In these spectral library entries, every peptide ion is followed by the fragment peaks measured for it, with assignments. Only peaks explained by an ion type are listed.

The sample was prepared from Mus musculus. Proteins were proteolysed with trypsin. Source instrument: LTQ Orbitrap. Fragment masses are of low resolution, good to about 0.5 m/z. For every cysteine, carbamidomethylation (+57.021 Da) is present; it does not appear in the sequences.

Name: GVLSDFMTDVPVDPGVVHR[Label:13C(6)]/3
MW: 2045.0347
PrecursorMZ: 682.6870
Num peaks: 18
335.7 33 y6^2+
417.4 11 y3
491.5 52 y9^2+
540.7 15 y10^2+
598.4 21 y11^2+
631.3 16 b12^2+
649.0 19 y12^2+
670.5 35 y6
714.3 8 y13^2+
750.2 11 b7
788.3 24 y14^2+
845.8 24 y15^2+
880.1 7 y16-H2O^2+
889.2 100 y16^2+
945.4 35 y17^2+
981.5 8 y9
1065.4 12 b10
1066.3 8 b10 iso1
Conf.: 0.99